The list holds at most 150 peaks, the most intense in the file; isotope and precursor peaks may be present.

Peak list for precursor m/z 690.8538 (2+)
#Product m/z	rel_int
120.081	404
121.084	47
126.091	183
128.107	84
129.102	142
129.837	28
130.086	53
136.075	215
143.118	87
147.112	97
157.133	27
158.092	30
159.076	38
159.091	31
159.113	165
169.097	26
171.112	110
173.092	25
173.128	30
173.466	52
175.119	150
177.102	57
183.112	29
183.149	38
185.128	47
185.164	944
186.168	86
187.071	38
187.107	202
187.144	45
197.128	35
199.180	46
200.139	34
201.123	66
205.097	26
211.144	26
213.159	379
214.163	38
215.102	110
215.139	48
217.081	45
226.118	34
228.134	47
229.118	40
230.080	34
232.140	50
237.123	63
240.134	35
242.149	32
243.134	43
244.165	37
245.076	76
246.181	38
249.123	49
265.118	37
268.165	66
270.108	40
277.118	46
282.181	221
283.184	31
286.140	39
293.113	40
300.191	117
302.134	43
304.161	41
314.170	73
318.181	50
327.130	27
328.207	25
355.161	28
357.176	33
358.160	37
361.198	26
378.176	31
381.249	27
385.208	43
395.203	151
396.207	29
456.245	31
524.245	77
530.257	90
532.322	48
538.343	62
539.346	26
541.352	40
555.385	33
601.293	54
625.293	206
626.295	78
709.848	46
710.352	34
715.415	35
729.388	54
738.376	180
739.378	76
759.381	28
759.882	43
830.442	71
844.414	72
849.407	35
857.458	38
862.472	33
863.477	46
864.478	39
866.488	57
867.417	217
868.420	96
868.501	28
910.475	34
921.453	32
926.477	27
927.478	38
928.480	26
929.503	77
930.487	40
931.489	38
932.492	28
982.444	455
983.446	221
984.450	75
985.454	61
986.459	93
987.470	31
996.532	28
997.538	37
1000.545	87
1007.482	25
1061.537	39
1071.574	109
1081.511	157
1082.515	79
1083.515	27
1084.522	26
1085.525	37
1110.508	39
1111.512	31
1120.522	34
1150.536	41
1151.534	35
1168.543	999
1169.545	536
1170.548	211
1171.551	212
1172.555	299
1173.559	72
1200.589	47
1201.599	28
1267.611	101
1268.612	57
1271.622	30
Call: IVSVDELTEYGR
Probability correct: 99%
Runners-up: none found
Modifications: none; Elemental formula: C60H97N15O22; Theoretical neutral mass: 1379.6933 Da; Matched intensity: 60%; Backbone bonds with an ion: 11 of 11; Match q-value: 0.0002
Fragment matches: 136.075: immonium Y | 158.092: y1-NH3 | 159.113: internal-VS-CO | 169.097: internal-VS-H2O | 175.119: y1 | 185.164: a2 | 186.168: a2 iso1 | 187.107: internal-VS | 187.144: internal-LT-CO | 197.128: internal-LT-H2O | 213.159: b2 | 214.163: b2 iso1 | 215.102: internal-VD | 215.139: internal-LT | 217.081: internal-DE-CO | 232.140: y2 | 243.134: internal-EL | 245.076: internal-DE | 265.118: internal-EY-CO | 282.181: b3-H2O | 283.184: b3-H2O iso1 | 293.113: internal-EY | 300.191: b3 | 302.134: internal-SVD | 358.160: internal-DEL | 378.176: y3-NH3 | 381.249: b4-H2O | 395.203: y3 | 396.207: y3 iso1 | 524.245: y4 | 625.293: y5 | 626.295: y5 iso1 | 738.376: y6 | 739.378: y6 iso1 | 849.407: y7-H2O | 857.458: b8 | 867.417: y7 | 868.420: y7 iso1 | 982.444: y8 | 983.446: y8 iso1 | 984.450: y8 iso2 | 985.454: y8 iso3 | 1081.511: y9 | 1082.515: y9 iso1 | 1083.515: y9 iso2 | 1084.522: y9 iso3 | 1150.536: y10-H2O | 1151.534: y10-H2O iso1 | 1168.543: y10 | 1169.545: y10 iso1 | 1170.548: y10 iso2 | 1171.551: y10 iso3 | 1267.611: y11 | 1268.612: y11 iso1

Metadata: The proteins had been digested by trypsin. Fragmentation was carried out by HCD, with Orbitrap Fusion as the instrument.